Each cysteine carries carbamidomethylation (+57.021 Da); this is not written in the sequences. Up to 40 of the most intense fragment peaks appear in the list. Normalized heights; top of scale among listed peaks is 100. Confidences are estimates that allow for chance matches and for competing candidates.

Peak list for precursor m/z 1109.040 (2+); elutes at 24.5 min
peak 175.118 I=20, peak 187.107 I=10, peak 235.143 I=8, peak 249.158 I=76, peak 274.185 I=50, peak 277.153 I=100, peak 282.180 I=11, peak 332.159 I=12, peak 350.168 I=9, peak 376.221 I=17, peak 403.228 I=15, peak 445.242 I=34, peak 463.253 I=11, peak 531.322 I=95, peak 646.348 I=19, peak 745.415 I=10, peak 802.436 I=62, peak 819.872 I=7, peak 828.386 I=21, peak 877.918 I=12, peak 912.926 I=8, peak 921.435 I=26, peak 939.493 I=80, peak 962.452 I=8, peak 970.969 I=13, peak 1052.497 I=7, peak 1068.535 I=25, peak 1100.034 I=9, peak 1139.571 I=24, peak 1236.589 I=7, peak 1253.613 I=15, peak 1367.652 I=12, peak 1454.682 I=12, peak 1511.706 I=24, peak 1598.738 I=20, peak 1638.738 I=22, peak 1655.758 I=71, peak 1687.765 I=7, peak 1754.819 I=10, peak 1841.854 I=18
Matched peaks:
175.118,y1 +R
274.185,y2 +V
403.228,y3 +E
531.322,y4 +K
646.348,y5 +D
745.415,y6 +V
802.436,y7 +G
939.493,y8 +H
1068.535,y9 +E
1139.571,y10 +A
1253.613,y11 +N
1367.652,y12 +N
1454.682,y13 +S
1511.706,y14 +G
1598.738,y15 +S
1655.758,y16 +G
828.386,y16^2
1754.819,y17 +V
877.918,y17^2
1841.854,y18 +S
921.435,y18^2
970.969,y19^2 +V
1052.497,y20^2 +Y
277.153,b2 +IY
376.221,b3 +V
463.253,b4 +S
1236.589,y11-17
1638.738,y16-17
819.872,y16-17^2
912.926,y18-17^2
962.452,y19-17^2
445.242,b4-18
249.158,a2
1100.034,parent-18^2
187.107,internal VS
332.159,internal YVS-18
350.168,internal YVS
Interpretation: IYVSVGSGSNNAEHGVDKEVR (confidence 99%)
Mods: none | Elemental formula: C93H149N29O34 | Calculated mass: 2216.0822 Da | Intensity explained: 97% | Bonds covered: 20 of 20 | Source protein: Glucose/sorbosone dehydrogenase-like protein (Fjoh_0422, A5FMV9) | Protein's organism: Flavobacterium johnsoniae | Precursor neutral mass: 2216.065 Da | Order taken from the database: none

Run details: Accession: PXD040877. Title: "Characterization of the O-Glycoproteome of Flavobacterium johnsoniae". Sample organism: Flavobacterium johnsoniae UW101. Sample conditions: strain: UW101; material: soluble fraction; extract: SDS-PAGE gel bands, trypsin digest. Protease for the digest: trypsin. Data were collected on Orbitrap Fusion Lumos.